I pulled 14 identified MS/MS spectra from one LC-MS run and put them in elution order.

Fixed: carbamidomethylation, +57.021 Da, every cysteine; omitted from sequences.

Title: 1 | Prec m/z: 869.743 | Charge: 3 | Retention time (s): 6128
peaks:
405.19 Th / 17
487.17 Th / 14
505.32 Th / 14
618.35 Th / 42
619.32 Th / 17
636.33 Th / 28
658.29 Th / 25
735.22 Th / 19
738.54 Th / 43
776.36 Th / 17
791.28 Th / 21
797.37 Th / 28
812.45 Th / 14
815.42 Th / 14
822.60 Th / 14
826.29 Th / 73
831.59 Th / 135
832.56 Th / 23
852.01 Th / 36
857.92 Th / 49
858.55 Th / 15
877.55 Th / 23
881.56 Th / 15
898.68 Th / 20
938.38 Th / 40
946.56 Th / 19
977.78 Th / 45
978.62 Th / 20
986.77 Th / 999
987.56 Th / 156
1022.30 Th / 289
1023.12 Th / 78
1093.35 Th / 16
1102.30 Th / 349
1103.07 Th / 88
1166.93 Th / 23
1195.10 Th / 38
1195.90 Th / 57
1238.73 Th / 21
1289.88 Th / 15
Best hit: MSGECAPNVSVSVSTSHTSISGGSIR, probability 0.90
Formula: C104H175N33O41S2 | Protein's organism: Sus scrofa | Order not shown by the fragments: N8-V9, S10-V11, S12-H17, T18-R26
Annotation: y20++ at 986.77; y22++ at 1102.30; y21++ at 1022.30; y17++ at 831.59; y25+++ at 826.29; y15++ at 738.54; y19++ at 938.38; y24++ at 1195.10; y20+++ at 658.29; y23++ at 1166.93; y9+ at 877.55; y25++ at 1238.73; b4+ at 405.19

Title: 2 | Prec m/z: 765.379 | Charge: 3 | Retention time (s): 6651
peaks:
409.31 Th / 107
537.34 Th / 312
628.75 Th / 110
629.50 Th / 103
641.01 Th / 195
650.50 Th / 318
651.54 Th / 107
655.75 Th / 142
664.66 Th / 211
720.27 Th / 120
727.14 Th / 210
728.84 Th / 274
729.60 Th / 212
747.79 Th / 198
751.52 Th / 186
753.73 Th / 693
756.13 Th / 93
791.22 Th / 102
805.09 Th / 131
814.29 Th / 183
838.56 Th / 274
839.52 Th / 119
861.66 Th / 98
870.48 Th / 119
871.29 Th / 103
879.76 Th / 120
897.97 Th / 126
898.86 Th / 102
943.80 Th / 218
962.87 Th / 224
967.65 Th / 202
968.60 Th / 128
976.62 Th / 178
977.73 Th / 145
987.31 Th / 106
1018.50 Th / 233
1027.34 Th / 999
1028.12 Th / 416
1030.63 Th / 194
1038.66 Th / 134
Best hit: LQEETLQREEAESTLQSFR, probability 0.99
Formula: C96H156N28O37 | Order not shown by the fragments: L1-Q2, T5-L6, R8-E10, F18-R19
Annotation: y17++ at 1027.34; y5+ at 650.50; y4+ at 537.34; y7+ at 838.56; y16++ at 962.87; b16++ at 943.80; b11++ at 664.66; y12++ at 727.14; y8+ at 967.65; y6+ at 751.52; y9+ at 1038.66; y8+ isotope at 968.60; y15++ at 897.97; b15++ at 879.76; y7+ isotope at 839.52; y3+ at 409.31; y5+ isotope at 651.54; b17++ at 987.31; y13++ at 791.22

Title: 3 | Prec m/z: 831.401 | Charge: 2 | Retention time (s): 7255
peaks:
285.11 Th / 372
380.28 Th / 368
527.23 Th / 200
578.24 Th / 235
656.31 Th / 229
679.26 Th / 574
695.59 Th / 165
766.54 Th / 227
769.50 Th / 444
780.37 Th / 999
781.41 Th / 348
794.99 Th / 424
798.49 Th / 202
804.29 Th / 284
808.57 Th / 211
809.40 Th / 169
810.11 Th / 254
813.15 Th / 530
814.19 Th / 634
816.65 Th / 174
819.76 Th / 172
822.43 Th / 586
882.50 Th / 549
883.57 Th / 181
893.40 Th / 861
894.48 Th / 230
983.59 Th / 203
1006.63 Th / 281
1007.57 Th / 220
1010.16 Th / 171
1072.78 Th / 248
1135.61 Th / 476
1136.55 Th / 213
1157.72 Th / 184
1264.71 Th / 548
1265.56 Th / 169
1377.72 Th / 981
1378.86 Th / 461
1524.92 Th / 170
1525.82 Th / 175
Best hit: HFLEELLTTQCDR, probability 0.99
Formula: C71H112N20O24S | Order not shown by the fragments: Q10-R13
Annotation: y6+ at 780.37; y11+ at 1377.72; y7+ at 893.40; prec-H2O++ at 822.43; y5+ at 679.26; b7+ at 882.50; y10+ at 1264.71; y9+ at 1135.61; y11+ isotope at 1378.86; b6+ at 769.50; b2+ at 285.11; b3-H2O+ at 380.28; y6+ isotope at 781.41; y8+ at 1006.63; y4+ at 578.24; y7+ isotope at 894.48; b5+ at 656.31; y8+ isotope at 1007.57; y9+ isotope at 1136.55; b8+ at 983.59; b4+ at 527.23; b7+ isotope at 883.57; y12+ isotope at 1525.82; y12+ at 1524.92; y10+ isotope at 1265.56

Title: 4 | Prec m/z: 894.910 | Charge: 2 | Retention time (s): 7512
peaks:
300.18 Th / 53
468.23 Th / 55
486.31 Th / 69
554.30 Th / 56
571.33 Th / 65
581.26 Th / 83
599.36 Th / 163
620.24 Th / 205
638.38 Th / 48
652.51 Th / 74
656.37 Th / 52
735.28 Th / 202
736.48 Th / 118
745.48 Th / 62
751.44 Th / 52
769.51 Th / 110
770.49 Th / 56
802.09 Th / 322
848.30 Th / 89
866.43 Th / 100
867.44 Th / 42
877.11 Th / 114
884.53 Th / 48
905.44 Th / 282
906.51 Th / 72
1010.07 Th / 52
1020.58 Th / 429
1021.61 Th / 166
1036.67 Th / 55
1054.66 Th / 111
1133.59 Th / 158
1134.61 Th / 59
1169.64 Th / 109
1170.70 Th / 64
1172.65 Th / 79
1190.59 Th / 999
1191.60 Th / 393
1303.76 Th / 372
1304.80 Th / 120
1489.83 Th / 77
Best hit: GELGEIGLDGLDGEDGDK, probability 0.99
Formula: C73H117N19O33 | Order not shown by the fragments: G1-E2, G4-E5, G13-K18
Annotation: y12+ at 1190.59; y10+ at 1020.58; y12+ isotope at 1191.60; y13+ at 1303.76; y16++ at 802.09; y9+ at 905.44; y6+ at 620.24; y7+ at 735.28; y10+ isotope at 1021.61; b6+ at 599.36; y11+ at 1133.59; y13+ isotope at 1304.80; b11+ at 1054.66; b8+ at 769.51; b12+ at 1169.64; y17++ or b9-H2O+ at 866.43; y8+ at 848.30; b6-H2O+ at 581.26; y12-H2O+ at 1172.65; y15+ at 1489.83; y13++ at 652.51; y9+ isotope at 906.51; b5+ at 486.31; a6+ at 571.33; b12+ isotope at 1170.70; y15++ at 745.48; y11+ isotope at 1134.61; b8+ isotope at 770.49; b11-H2O+ at 1036.67; b5-H2O+ at 468.23; b3+ at 300.18; b8-H2O+ at 751.44; b7+ at 656.37; b9+ at 884.53; b7-H2O+ at 638.38

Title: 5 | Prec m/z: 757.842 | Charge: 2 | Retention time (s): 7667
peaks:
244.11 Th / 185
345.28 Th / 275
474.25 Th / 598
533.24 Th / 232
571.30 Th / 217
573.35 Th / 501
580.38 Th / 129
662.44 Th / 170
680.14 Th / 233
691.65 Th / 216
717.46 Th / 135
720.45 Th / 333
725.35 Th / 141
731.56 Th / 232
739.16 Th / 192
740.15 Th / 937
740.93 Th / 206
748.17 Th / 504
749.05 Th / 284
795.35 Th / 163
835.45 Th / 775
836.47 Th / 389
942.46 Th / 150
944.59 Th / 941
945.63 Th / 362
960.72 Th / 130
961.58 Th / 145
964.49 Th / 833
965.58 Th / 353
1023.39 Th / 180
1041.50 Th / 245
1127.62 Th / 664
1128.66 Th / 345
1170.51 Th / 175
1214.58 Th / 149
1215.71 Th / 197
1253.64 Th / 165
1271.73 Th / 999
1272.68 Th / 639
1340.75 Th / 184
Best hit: DQGSYEDFVEGLR, probability 0.99
Formula: C65H95N17O25 | Order not shown by the fragments: D1-Q2, G11-R13
Annotation: y11+ at 1271.73; y8+ at 964.49; y7+ at 835.45; y9+ at 1127.62; y11+ isotope at 1272.68; y4+ at 474.25; y5+ at 573.35; y7+ isotope at 836.47; y8+ isotope at 965.58; y9+ isotope at 1128.66; y6+ at 720.45; y3+ at 345.28; b9+ at 1041.50; b6+ at 680.14; b5-H2O+ at 533.24; b2+ at 244.11; b9-H2O+ at 1023.39; b10+ at 1170.51; y11-H2O+ at 1253.64; b7+ at 795.35; b8+ at 942.46; y10+ at 1214.58

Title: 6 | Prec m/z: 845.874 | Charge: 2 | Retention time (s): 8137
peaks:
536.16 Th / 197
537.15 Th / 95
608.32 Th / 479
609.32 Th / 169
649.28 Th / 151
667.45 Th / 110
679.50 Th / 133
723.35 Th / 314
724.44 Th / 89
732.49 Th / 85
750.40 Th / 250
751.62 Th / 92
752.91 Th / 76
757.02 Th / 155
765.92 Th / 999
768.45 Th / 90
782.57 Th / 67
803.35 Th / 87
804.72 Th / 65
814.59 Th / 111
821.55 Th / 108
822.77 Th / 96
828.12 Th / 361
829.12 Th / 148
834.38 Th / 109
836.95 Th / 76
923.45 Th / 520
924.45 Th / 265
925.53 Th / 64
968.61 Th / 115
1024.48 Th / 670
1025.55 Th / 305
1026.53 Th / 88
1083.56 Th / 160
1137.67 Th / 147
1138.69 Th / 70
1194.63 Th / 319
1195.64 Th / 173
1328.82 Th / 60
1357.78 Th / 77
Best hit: EGFYGLTAEDPFGCK, probability 0.99
Formula: C76H107N17O25S | Order not shown by the fragments: E1-G2, A8-E9, P11-K15
Annotation: y9+ at 1024.48; y8+ at 923.45; y5+ at 608.32; y11+ at 1194.63; y6+ at 723.35; y9+ isotope at 1025.55; y8+ isotope at 924.45; b7-H2O+ at 750.40; b5-H2O+ at 536.16; y11+ isotope at 1195.64; y5+ isotope at 609.32; b10+ at 1083.56; b6-H2O+ at 649.28; y10+ at 1137.67; y12++ at 679.50; b9+ at 968.61; b6+ at 667.45; y7-H2O+ at 834.38; b8-H2O+ at 821.55; b5-H2O+ isotope at 537.15; b7+ at 768.45; y6+ isotope at 724.44; y12+ at 1357.78; y13++ at 752.91; prec-H2O++ at 836.95; y10+ isotope at 1138.69

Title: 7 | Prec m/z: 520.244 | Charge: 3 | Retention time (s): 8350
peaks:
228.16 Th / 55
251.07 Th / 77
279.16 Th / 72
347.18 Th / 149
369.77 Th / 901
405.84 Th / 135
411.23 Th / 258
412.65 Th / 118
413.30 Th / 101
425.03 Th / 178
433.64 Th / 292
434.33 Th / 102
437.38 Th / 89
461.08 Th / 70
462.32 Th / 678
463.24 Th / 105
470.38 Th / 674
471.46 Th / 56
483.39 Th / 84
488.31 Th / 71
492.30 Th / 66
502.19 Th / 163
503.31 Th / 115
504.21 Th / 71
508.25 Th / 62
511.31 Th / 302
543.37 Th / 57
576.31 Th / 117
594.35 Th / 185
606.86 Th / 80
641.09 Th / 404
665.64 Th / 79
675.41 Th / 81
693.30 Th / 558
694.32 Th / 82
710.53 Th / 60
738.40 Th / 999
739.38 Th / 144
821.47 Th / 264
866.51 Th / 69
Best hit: DYDSLVQPGFFDR, probability 0.99
Formula: C71H99N17O23 | Order not shown by the fragments: D1-Y2, D3-L5, P8-G9, F11-R13
Annotation: y6+ at 738.40; y6++ at 369.77; b6+ or b12++ at 693.30; y11++ at 641.09; y7++ at 433.64; b7+ at 821.47; b7++ at 411.23; b5+ at 594.35; b6++ at 347.18; y6+ isotope at 739.38; b5-H2O+ at 576.31; y3+ at 437.38; y8++ at 483.39; b6-H2O+ at 675.41; a2+ at 251.07; b2+ at 279.16; b9++ at 488.31; y7+ at 866.51

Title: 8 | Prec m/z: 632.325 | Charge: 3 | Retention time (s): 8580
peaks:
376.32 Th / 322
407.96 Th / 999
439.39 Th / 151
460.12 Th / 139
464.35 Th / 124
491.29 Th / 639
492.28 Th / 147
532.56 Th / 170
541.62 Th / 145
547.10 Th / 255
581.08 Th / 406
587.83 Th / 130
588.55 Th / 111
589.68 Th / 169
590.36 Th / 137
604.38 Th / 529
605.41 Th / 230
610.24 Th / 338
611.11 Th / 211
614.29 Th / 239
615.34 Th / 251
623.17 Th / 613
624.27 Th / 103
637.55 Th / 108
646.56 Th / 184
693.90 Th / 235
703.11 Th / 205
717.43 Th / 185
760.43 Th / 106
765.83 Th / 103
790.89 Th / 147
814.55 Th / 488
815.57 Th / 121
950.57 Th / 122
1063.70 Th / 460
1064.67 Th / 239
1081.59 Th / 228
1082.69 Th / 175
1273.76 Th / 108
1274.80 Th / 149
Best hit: ESVTLHWDLPLIDGGSR, probability 0.90
Formula: C84H131N23O27 | Order not shown by the fragments: E1-V3, T4-D8, G14-R17
Annotation: y8++ at 407.96; y5+ at 491.29; y6+ at 604.38; y8+ at 814.55; b10-H2O++ at 581.08; y4+ at 376.32; b12-H2O++ at 693.90; y6+ isotope at 605.41; b9+ at 1081.59; b12++ at 703.11; y7+ at 717.43; b11++ at 646.56; b9+ isotope at 1082.69; b9-H2O++ at 532.56; y16+++ or b10++ at 589.68; y5+ isotope at 492.28; y14++ at 790.89; b9++ at 541.62; y9++ at 464.35; y8+ isotope at 815.57; b11-H2O++ at 637.55; b11-H2O+ at 1273.76; b13++ at 760.43

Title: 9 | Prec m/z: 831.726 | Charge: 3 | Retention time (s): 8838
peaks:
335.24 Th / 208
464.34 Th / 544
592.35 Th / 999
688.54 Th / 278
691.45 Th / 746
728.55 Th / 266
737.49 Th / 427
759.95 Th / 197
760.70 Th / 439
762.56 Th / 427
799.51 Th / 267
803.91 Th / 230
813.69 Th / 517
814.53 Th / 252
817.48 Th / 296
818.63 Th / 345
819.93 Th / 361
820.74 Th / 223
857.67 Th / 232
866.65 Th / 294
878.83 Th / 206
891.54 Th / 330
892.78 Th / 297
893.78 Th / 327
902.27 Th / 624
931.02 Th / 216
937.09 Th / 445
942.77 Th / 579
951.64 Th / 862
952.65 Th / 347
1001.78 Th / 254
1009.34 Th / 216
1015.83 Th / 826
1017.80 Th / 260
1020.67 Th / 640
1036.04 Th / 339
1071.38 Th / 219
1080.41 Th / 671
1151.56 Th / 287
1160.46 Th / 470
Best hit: KMEADLSQLQTEVEEAVQECR, probability 0.99
Formula: C101H169N29O40S2 | Order not shown by the fragments: K1-A4, D5-L6, S7-V13
Annotation: y4+ at 592.35; b17++ at 951.64; b18++ at 1015.83; y5+ at 691.45; b19++ at 1080.41; y8+ at 1020.67; b16++ at 902.27; b17-H2O++ at 942.77; y3+ at 464.34; b20++ at 1160.46; y6+ at 762.56; b13++ at 737.49; y7+ at 891.54; b15++ at 866.65; b6+ at 688.54; b13-H2O++ at 728.55; y17++ at 1017.80; b15-H2O++ at 857.67; b19-H2O++ at 1071.38; y2+ at 335.24

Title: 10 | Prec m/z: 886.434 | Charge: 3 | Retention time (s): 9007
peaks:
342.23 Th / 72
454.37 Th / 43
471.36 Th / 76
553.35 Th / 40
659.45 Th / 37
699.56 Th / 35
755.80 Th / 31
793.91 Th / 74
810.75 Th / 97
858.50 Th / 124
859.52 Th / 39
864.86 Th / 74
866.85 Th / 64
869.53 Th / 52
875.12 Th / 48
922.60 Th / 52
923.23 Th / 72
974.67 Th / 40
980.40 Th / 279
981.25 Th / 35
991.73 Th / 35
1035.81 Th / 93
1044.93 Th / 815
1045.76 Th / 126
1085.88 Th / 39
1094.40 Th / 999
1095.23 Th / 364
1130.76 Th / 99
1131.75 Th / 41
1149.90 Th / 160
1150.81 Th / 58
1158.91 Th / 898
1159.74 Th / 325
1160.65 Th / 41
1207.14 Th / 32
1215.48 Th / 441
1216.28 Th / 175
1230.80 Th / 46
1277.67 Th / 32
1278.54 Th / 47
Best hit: NNLEVEDEEGSLVVGVDSIFVHEK, probability 0.99
Formula: C115H181N29O43 | Order not shown by the fragments: E8-V14, G15-V16, D17-I19, F20-K24
Annotation: y20++ at 1094.40; y21++ at 1158.91; y19++ at 1044.93; y22++ at 1215.48; y18++ at 980.40; y21-H2O++ at 1149.90; y10+ at 1130.76; y22+++ at 810.75; y19-H2O++ at 1035.81; b4+ at 471.36; b3+ at 342.23; y17++ at 922.60; b4-NH3+ at 454.37; y10+ isotope at 1131.75; b5-NH3+ at 553.35; y8+ at 974.67; y5+ at 659.45; b6+ at 699.56

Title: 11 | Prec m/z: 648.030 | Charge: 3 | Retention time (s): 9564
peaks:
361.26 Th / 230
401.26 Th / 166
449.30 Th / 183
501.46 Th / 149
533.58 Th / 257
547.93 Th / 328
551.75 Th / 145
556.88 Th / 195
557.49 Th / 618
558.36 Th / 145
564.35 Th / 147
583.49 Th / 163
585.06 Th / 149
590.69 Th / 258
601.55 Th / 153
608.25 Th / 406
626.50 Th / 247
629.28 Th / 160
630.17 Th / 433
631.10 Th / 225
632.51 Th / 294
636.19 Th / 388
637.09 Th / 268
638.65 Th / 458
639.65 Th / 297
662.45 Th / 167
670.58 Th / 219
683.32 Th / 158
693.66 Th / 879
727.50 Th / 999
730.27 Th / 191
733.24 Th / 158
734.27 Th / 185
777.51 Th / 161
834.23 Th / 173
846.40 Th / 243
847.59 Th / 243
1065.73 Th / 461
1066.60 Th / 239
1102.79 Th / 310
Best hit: EQLLAQFGSGALGLPALTR, probability 0.90
Formula: C87H144N24O26 | Order not shown by the fragments: E1-L4, A5-Q6, G8-A11, P15-R19
Annotation: y7+ at 727.50; b14++ at 693.66; y5+ at 557.49; y13++ at 630.17; b12++ at 608.25; b11+ at 1102.79; y6+ at 670.58; y12++ at 556.88; y15++ at 730.27; b17++ or y17-H2O++ at 834.23; b16++ or y16-H2O++ at 777.51; b6+ at 683.32; b15-H2O++ at 733.24; y5+ isotope at 558.36

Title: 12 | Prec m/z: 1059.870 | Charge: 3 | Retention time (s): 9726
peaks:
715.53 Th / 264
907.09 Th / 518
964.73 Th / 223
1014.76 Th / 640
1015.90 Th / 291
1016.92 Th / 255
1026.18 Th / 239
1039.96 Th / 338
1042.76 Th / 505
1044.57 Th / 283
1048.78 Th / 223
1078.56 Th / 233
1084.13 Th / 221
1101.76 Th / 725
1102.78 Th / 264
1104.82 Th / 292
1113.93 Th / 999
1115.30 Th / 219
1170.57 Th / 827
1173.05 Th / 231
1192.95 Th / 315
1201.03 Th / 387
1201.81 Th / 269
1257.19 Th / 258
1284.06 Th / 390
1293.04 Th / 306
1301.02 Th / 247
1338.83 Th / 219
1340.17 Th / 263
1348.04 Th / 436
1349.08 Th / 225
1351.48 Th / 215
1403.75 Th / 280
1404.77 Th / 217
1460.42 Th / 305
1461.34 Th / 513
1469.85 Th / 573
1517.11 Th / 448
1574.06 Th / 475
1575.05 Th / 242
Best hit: VTYLTAQGDPAEEVVGTVM[Oxidation]VSGNQNDLLLK, probability 0.90
Formula: C137H225N35O49S | Order not shown by the fragments: V1-L4, A6-G8, P10-V15, G16-V18, G22-Q24, N25-K30
Annotation: y10+ at 1101.76; y9+ at 1014.76; b18-H2O++ at 907.09; b15+ at 1574.06; y12+ at 1348.04; y11+ at 1201.03; y9+ isotope at 1015.90; y6+ at 715.53; y10+ isotope at 1102.78; y25++ at 1301.02; b15+ isotope at 1575.05; y22++ at 1173.05; y12+ isotope at 1349.08; y21++ at 1115.30; y26++ at 1351.48

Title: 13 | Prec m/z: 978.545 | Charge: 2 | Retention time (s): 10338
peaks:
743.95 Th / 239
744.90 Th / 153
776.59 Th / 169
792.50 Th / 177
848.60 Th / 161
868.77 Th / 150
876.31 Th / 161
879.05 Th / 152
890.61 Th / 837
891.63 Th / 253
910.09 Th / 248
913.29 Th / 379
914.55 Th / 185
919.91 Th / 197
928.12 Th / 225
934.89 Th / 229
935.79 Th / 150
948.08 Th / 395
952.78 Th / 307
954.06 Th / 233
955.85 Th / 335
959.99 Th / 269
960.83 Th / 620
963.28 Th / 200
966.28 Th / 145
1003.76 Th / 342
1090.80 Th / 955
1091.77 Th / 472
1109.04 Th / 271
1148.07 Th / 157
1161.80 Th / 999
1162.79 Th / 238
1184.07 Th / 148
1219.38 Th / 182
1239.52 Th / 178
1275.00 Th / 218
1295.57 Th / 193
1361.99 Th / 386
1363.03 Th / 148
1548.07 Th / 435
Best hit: LPVVWSIASLDDTSALLR, probability 0.90
Formula: C89H146N22O27 | Order not shown by the fragments: L1-V4, D11-R18
Annotation: y11+ at 1161.80; y10+ at 1090.80; y8+ at 890.61; y10+ isotope at 1091.77; y14+ at 1548.07; y13+ at 1361.99; y9+ at 1003.76; y8+ isotope at 891.63; y11+ isotope at 1162.79; y12+ at 1275.00; y13+ isotope at 1363.03

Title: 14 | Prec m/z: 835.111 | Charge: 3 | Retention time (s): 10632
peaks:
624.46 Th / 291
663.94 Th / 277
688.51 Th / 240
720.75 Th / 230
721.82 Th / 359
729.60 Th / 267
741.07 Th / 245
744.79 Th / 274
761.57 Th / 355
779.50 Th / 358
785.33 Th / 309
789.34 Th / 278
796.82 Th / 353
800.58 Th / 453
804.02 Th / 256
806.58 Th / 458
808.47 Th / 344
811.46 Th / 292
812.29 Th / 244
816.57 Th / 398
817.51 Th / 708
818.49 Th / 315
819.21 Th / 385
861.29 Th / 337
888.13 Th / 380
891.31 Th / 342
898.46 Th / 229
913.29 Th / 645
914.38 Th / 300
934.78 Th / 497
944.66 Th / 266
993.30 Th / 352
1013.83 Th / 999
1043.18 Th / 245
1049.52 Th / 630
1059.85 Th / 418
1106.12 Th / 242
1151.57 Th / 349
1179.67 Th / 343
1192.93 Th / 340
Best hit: VNM[Oxidation]IAALANVDQALEQGSALALFK, probability 0.90
Formula: C110H183N29O35S | Order not shown by the fragments: V1-A6, N9-D11, A13-E15, G17-A21, L22-K24
Annotation: b20++ or b10+ at 1013.83; b21++ at 1049.52; y9+ at 934.78; y8+ at 806.58; b8+ at 800.58; y17++ at 888.13; y12++ at 624.46; b7+ at 729.60; y18++ at 944.66; y13++ at 688.51

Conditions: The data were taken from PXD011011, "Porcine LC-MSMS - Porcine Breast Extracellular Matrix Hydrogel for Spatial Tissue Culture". Species sampled: Sus scrofa domesticus. Proteomic characterisation of the extracellular matrix extracted from decellularised porcine breast fatty tissue, used to make hydrogels and porous scaffolds for spatial culture of human breast cells. Decellularisation with detergents (conventional method versus a modified method) was followed by protein extraction with a urea/thiourea gradient and LC-MS/MS identification. Digestion: trypsin. MS used: LTQ Orbitrap Elite. Fragment masses are of low resolution, good to about 0.5 m/z.